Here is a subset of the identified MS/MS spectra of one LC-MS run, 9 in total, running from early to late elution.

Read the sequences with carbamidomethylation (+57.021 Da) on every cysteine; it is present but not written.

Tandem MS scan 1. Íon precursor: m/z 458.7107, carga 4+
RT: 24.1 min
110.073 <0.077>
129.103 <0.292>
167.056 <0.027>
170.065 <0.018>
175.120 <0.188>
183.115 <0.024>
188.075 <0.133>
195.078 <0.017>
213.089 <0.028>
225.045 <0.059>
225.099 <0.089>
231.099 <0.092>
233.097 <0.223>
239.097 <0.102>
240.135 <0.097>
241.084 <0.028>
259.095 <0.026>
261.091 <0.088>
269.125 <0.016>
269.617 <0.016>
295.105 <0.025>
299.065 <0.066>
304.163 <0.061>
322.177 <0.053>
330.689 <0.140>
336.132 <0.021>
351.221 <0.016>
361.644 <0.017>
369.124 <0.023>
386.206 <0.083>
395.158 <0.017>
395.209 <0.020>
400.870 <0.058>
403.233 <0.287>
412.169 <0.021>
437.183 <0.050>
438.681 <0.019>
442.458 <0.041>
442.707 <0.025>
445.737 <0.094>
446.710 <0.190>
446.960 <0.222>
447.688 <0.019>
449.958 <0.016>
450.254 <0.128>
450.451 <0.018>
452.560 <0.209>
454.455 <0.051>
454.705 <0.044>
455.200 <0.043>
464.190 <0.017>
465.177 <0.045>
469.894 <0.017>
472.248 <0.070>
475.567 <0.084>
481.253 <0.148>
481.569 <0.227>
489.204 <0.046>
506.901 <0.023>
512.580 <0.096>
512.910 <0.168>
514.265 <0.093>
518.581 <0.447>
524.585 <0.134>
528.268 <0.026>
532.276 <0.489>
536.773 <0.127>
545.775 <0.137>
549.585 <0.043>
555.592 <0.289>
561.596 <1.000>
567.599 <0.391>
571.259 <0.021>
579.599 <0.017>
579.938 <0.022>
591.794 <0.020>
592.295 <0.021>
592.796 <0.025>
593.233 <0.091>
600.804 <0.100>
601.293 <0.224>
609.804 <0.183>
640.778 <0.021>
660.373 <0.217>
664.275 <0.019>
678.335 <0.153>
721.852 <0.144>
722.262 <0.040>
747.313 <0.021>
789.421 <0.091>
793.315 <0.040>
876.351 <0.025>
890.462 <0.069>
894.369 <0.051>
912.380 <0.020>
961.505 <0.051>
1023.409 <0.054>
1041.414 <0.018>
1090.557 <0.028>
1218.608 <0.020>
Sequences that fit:
#1 MEESHQEATEKEVER - 0.99
Bonds covered: 14 of 14
Taxon: Homo sapiens
Stretches of unproven order: none
Fragment matches:
- 110.07: H immonium
- 175.12: y1
- 213.09: internal TE-H2O
- 225.10: internal SH
- 231.10: internal TE
- 233.10: a2
- 241.08: internal EE-H2O
- 259.10: internal EE
- 261.09: b2
- 304.16: y2
- 322.18: y5-NH3++
- 330.69: y5++
- 386.21: y3-NH3
- 395.21: y6++
- 403.23: y3
- 445.74: y7++
- 452.56: y11+++
- 454.46: precursor-NH3++++
- 454.71: precursor-NH3++++ M+1
- 472.25: y8-H2O++
- 481.25: y8++
- 481.57: y12+++
- 514.27: y4-H2O
- 524.59: y13+++
- 532.28: y4
- 536.77: y9-H2O++
- 545.78: y9++
- 567.60: y14+++
- 600.80: y10-H2O++
- 601.29: y10-NH3++
- 609.80: y10++
- 660.37: y5
- 678.34: y11++
- 721.85: y12++
- 789.42: y6
- 890.46: y7
- 961.51: y8
- 1090.56: y9
- 1218.61: y10

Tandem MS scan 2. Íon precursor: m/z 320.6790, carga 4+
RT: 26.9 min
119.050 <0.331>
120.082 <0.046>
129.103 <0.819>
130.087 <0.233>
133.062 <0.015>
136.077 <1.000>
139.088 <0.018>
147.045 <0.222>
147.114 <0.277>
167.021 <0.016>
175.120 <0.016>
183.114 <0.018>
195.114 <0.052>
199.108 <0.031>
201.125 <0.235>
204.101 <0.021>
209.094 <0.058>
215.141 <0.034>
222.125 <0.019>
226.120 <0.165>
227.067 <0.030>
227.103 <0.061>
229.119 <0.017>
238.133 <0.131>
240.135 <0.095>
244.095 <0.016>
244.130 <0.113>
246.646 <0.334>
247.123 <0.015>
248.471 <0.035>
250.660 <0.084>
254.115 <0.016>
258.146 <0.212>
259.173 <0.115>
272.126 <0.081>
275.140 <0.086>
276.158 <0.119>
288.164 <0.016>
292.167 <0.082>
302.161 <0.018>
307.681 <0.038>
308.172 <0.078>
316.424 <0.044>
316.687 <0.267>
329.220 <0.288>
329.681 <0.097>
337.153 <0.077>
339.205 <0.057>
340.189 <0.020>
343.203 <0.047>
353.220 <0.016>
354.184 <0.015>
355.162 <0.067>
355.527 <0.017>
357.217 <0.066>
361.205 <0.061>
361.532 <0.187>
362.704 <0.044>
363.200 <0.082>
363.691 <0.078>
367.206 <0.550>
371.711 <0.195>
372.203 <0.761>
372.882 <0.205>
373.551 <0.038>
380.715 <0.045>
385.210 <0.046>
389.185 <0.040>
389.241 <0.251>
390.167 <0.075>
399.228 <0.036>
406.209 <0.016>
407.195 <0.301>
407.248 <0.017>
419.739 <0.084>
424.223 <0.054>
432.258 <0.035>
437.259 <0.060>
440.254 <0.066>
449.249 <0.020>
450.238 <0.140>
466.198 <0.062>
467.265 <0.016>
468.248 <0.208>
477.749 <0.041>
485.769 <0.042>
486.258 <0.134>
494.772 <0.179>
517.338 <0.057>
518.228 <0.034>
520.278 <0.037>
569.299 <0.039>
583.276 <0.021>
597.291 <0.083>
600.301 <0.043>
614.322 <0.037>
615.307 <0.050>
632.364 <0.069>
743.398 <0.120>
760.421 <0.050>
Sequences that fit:
#1 YKDIQDKLEK - 0.99
Bonds covered: 9 of 9
Taxon: Homo sapiens
Stretches of unproven order: none
Fragment matches:
- 129.10: y1-H2O
- 130.09: y1-NH3
- 136.08: Y immonium
- 147.11: y1
- 201.13: internal DI-CO
- 204.10: b3++
- 229.12: internal DI
- 244.10: internal QD
- 244.13: internal KD
- 250.66: y4-NH3++
- 258.15: y2-H2O
- 259.17: y4++
- 275.14: b2-NH3
- 276.16: y2
- 292.17: b2
- 307.68: y5-H2O++
- 308.17: y5-NH3++
- 316.42: precursor-NH3++++
- 316.69: y5++
- 357.22: internal KDI
- 371.71: y6-H2O++
- 372.20: y6-NH3++
- 372.88: y9+++
- 380.72: y6++
- 389.19: b3-H2O
- 389.24: y3
- 390.17: b3-NH3
- 407.20: b3
- 437.26: y7++
- 485.77: y8-H2O++
- 486.26: y8-NH3++
- 494.77: y8++
- 517.34: y4
- 520.28: b4
- 632.36: y5
- 743.40: y6-NH3
- 760.42: y6

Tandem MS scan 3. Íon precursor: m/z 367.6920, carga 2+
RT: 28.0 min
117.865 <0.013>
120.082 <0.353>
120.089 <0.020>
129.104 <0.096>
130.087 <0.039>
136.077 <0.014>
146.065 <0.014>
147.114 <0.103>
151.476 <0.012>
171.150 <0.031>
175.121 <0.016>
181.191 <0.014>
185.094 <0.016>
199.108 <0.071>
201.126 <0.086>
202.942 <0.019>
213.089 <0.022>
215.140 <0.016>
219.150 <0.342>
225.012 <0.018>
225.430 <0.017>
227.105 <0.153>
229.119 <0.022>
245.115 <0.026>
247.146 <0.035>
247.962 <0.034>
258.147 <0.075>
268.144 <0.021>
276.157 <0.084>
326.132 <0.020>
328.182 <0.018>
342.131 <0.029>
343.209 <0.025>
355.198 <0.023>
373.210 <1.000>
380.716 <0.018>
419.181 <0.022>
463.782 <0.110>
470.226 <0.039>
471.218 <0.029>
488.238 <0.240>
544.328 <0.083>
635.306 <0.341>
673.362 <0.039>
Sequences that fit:
#1 VFDPEK - 0.99
Bonds covered: 5 of 5
Taxon: Homo sapiens
Stretches of unproven order: none
Fragment matches:
- 120.08: F immonium
- 129.10: y1-H2O
- 130.09: y1-NH3
- 147.11: y1
- 185.09: internal DP-CO
- 199.11: internal PE-CO
- 213.09: internal DP
- 219.15: a2
- 227.11: internal PE
- 247.15: b2
- 258.15: y2-H2O
- 276.16: y2
- 342.13: internal DPE
- 355.20: y3-H2O
- 373.21: y3
- 470.23: y4-H2O
- 488.24: y4
- 635.31: y5

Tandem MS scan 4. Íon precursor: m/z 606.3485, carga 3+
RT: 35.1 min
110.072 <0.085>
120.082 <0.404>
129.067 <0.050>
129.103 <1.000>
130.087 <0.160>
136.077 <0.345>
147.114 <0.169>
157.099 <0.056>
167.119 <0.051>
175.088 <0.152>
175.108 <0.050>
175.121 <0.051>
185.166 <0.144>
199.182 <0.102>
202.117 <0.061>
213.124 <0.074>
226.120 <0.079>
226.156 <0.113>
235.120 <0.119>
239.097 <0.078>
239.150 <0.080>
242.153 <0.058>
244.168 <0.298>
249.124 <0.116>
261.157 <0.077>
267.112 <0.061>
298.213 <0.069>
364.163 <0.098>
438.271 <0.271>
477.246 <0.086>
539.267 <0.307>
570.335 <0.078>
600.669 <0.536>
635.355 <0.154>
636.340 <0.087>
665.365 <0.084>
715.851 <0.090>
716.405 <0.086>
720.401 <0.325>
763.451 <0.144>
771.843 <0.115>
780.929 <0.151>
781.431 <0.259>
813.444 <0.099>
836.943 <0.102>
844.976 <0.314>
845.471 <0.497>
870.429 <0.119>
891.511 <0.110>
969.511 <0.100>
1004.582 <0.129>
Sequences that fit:
#1 KKEAEQVLQKFVQNK - 0.99
Bonds covered: 9 of 14
Taxon: Homo sapiens
Stretches of unproven order: A4-V7, F11-Q13
Fragment matches:
- 120.08: F immonium
- 129.10: b2++
- 130.09: y1-NH3
- 147.11: y1
- 242.15: internal LQ
- 261.16: y2
- 635.36: y5
- 716.41: y12++
- 763.45: y6
- 780.93: y13++
- 781.43: y13++ M+1
- 813.44: b7
- 844.98: y14++
- 845.47: y14++ M+1
- 891.51: y7

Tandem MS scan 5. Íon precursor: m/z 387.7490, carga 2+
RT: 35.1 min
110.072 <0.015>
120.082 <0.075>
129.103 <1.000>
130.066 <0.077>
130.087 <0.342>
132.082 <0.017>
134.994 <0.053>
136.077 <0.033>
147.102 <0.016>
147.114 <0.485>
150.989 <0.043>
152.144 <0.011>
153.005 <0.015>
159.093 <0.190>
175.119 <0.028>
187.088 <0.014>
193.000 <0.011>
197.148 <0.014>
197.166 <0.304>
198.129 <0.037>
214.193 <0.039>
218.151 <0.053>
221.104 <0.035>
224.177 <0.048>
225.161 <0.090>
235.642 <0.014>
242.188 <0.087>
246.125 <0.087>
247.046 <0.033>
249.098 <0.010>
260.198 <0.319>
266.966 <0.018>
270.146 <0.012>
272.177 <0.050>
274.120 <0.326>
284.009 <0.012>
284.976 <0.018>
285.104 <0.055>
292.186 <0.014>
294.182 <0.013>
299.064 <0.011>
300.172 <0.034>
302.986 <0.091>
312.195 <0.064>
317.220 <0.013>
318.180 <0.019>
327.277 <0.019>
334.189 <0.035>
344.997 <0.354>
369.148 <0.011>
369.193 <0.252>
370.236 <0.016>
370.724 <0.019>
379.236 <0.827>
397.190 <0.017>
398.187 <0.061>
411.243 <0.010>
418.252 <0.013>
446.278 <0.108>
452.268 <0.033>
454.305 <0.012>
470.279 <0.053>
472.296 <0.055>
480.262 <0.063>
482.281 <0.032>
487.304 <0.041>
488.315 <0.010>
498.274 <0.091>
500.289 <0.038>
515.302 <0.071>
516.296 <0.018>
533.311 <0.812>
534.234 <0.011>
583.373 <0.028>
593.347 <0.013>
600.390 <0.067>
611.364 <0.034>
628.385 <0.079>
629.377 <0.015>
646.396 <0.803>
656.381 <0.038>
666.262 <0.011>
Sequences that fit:
#1 KISWLK - 0.90
#2 KLSWIK - 0.10
The sequence fits with Ile and with Leu.
Bonds covered: 5 of 5
Stretches of unproven order: none
Fragment matches (best match):
- 129.10: y1-H2O
- 130.09: y1-NH3
- 147.11: y1
- 159.09: W immonium
- 214.19: a2
- 224.18: b2-H2O
- 225.16: b2-NH3
- 242.19: b2
- 246.13: internal SW-CO
- 260.20: y2
- 272.18: internal WL-CO
- 274.12: internal SW
- 300.17: internal WL
- 312.20: b3-NH3
- 379.24: precursor-NH3++
- 446.28: y3
- 487.30: a4
- 498.27: b4-NH3
- 500.29: internal ISWL
- 515.30: b4
- 533.31: y4
- 600.39: a5
- 611.36: b5-NH3
- 628.39: b5
- 646.40: y5

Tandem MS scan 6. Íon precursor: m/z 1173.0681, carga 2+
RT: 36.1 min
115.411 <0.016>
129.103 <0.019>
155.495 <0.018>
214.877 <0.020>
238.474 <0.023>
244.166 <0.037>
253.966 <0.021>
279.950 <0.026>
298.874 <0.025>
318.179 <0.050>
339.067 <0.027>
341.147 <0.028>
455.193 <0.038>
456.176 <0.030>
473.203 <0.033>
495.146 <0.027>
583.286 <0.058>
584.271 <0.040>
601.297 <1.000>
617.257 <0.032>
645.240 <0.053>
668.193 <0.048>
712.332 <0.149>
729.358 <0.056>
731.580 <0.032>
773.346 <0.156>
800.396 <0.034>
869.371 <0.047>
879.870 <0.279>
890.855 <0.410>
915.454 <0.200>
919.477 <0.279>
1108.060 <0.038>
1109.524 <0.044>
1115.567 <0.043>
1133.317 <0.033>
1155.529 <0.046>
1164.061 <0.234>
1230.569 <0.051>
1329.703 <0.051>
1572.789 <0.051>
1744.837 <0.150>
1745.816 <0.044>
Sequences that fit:
#1 MNFDHKNETLSISVQPGEGNK - 0.90
Bonds covered: 9 of 20
Taxon: Homo sapiens
Stretches of unproven order: M1-D4, N7-E8, T9-L10, S11-I12, S13-V14, P16-E18, G19-K21
Fragment matches:
- 129.10: y1-H2O
- 318.18: y3
- 341.15: internal PGEG
- 455.19: internal PGEGN
- 583.29: y6-H2O
- 584.27: y6-NH3
- 601.30: y6
- 645.24: b5
- 712.33: y7-NH3
- 729.36: y7
- 773.35: b6
- 869.37: b7-H2O
- 915.45: y9
- 919.48: y17++
- 1115.57: y11
- 1164.06: precursor-H2O++
- 1230.57: b10
- 1329.70: y13
- 1572.79: y15
- 1744.84: b15

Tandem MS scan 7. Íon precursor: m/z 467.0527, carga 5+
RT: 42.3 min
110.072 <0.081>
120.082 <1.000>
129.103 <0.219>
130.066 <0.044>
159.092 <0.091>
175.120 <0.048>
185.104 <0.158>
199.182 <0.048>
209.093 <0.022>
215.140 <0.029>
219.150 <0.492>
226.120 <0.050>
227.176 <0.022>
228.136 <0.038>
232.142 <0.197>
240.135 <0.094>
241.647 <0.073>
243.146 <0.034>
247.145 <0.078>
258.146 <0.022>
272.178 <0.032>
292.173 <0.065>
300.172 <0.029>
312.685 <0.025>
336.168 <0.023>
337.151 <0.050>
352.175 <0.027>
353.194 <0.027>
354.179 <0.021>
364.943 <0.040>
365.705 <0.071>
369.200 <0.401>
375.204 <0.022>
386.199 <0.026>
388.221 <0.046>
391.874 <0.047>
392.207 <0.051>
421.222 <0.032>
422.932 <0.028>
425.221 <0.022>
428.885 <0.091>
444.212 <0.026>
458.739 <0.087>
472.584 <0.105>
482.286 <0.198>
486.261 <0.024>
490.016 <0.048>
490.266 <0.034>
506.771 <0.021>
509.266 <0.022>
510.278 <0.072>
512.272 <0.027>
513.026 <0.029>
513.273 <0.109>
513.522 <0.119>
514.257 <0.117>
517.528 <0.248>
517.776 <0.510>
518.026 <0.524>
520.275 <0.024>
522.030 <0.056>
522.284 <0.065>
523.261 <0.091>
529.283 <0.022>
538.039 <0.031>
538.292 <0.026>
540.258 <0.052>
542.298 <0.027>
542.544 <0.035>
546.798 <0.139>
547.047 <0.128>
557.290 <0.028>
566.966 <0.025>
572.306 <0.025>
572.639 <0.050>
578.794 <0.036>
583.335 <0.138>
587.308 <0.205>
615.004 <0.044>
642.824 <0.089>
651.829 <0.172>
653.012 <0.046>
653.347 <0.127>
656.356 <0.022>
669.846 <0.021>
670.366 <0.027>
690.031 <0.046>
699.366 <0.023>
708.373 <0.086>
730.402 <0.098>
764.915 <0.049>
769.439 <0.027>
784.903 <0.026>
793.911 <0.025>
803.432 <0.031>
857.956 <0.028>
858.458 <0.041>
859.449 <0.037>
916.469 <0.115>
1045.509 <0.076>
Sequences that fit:
#1 FVQNKWLIEKEGEFTLHGR - 0.99
Bonds covered: 17 of 18
Taxon: Homo sapiens
Stretches of unproven order: F1-V2
Fragment matches:
- 110.07: H immonium
- 120.08: F immonium
- 159.09: W immonium
- 175.12: y1
- 185.10: y3++
- 199.18: internal LI-CO
- 215.14: internal TL
- 219.15: a2
- 227.18: internal LI
- 228.14: internal VQ
- 232.14: y2
- 240.14: internal EK-H2O
- 241.65: y4++
- 243.15: internal NK
- 247.15: b2
- 258.15: internal EK
- 292.17: y5++
- 300.17: b5-H2O++
- 352.18: y3-NH3
- 365.71: y6++
- 369.20: y3
- 375.20: b3
- 391.87: y10+++
- 392.21: y10+++ M+1
- 421.22: y7-H2O++
- 444.21: internal EKEG
- 458.74: y8++
- 472.58: y12+++
- 482.29: y4
- 510.28: y13+++
- 514.26: y9-H2O++
- 523.26: y9++
- 542.30: internal WLIE
- 557.29: internal QNKW
- 572.31: y14+++
- 572.64: y14+++ M+1
- 578.79: y10-NH3++
- 583.34: y5
- 587.31: y10++
- 615.00: y15+++
- 642.82: y11-H2O++
- 651.83: y11++
- 653.01: y16+++
- 699.37: y12-H2O++
- 708.37: y12++
- 730.40: y6
- 764.92: y13++
- 803.43: b6
- 857.96: y14++
- 858.46: y14++ M+1
- 859.45: y7
- 916.47: y8
- 1045.51: y9

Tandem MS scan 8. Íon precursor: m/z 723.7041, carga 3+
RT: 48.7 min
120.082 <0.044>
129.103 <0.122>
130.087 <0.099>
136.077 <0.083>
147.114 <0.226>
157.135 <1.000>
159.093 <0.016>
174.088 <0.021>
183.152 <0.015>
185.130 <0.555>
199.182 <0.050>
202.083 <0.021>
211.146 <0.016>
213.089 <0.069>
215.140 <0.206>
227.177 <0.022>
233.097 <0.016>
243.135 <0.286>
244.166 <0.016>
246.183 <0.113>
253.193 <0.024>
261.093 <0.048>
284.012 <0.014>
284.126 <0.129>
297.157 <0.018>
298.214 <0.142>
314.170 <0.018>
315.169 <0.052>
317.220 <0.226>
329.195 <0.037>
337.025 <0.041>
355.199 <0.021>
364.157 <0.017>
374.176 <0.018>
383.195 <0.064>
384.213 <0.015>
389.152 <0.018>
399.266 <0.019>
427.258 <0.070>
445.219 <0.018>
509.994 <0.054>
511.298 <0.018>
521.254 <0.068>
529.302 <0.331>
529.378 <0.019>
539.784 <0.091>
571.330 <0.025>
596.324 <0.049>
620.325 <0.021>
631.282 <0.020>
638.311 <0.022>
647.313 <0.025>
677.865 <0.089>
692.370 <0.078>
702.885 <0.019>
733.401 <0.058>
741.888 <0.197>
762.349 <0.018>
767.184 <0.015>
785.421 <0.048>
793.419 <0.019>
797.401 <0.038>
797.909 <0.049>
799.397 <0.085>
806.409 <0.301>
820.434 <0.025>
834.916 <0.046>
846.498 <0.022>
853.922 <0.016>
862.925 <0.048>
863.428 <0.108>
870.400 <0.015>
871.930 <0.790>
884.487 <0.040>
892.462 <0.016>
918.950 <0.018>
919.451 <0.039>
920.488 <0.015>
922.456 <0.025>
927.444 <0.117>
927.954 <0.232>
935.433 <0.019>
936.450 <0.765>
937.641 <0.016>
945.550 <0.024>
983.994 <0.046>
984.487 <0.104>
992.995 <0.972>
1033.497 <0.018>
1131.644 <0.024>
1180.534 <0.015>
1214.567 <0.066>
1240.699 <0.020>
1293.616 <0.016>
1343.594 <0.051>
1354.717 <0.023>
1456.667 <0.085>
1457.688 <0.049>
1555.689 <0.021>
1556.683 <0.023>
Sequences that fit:
#1 AILEMEQYIRETYPDAVK - 0.99
Bonds covered: 15 of 17
Taxon: Homo sapiens
Stretches of unproven order: A1-I2, P14-D15
Fragment matches:
- 129.10: y1-H2O
- 130.09: y1-NH3
- 136.08: Y immonium
- 147.11: y1
- 157.14: a2
- 185.13: b2
- 199.18: internal IL-CO
- 213.09: internal PD
- 215.14: internal LE-CO
- 227.18: internal IL
- 233.10: internal EM-CO
- 243.14: internal LE
- 246.18: y2
- 261.09: internal EM
- 284.13: internal PDA
- 298.21: b3
- 317.22: y3
- 374.18: internal LEM
- 383.20: internal PDAV
- 389.15: internal MEQ
- 399.27: a4
- 427.26: b4
- 529.30: y5
- 539.78: y9++
- 596.32: y10++
- 677.87: y11++
- 692.37: y6
- 741.89: y12++
- 793.42: y7
- 806.41: y13++
- 862.93: y14-H2O++
- 871.93: y14++
- 922.46: y8
- 927.44: y15-H2O++
- 927.95: y15-H2O++ M+1
- 936.45: y15++
- 983.99: y16-H2O++
- 984.49: y16-NH3++
- 993.00: y16++
- 1354.72: y11

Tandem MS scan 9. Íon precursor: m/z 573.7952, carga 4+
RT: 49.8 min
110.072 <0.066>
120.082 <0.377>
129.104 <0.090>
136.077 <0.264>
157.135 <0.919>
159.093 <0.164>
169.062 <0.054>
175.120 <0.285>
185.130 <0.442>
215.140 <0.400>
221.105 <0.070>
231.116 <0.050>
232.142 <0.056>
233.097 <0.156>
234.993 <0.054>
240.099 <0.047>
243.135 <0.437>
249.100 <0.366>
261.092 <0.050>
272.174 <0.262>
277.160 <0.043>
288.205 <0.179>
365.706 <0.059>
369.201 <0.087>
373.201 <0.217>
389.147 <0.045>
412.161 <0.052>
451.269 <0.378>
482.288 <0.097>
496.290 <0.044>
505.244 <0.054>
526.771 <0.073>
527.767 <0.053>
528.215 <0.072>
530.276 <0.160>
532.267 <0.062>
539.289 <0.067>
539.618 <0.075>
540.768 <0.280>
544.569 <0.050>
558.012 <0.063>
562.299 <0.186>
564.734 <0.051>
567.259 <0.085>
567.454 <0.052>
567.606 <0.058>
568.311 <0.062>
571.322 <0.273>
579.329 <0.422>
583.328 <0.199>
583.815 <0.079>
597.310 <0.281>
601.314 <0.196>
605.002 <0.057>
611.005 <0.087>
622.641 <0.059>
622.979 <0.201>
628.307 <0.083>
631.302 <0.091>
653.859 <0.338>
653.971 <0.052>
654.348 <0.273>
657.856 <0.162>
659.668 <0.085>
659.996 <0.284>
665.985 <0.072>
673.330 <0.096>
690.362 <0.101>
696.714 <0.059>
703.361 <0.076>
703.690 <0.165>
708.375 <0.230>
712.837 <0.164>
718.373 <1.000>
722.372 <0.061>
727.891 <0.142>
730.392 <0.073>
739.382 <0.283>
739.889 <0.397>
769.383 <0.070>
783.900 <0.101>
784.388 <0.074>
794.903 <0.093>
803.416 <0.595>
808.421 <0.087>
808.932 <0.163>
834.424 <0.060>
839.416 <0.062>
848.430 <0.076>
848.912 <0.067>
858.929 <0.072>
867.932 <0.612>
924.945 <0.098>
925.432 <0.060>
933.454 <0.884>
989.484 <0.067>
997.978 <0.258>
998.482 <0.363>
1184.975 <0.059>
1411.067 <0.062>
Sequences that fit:
#1 EGEFTLHGRAILEMEQYIR - 0.90
Bonds covered: 8 of 18
Taxon: Homo sapiens
Stretches of unproven order: E1-L6, G8-E13
Fragment matches:
- 110.07: H immonium
- 120.08: F immonium
- 136.08: Y immonium
- 169.06: b2-H2O
- 175.12: y1
- 288.21: y2
- 451.27: y3
- 505.24: b9-H2O++
- 532.27: y8-H2O++
- 539.29: y13+++
- 540.77: b10-H2O++
- 562.30: y4-NH3
- 579.33: y4
- 597.31: b11-H2O++
- 653.86: b12-H2O++
- 654.35: b12-NH3++
- 690.36: y5-H2O
- 708.38: y5
- 718.37: b13-H2O++
- 739.89: y12++
- 783.90: b14-H2O++
- 784.39: b14-NH3++
- 808.42: y13++
- 839.42: y6
- 848.91: b15-NH3++

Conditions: Sample origin: Homo sapiens. The protein sample was treated with trypsin for digestion. Fragmented by HCD.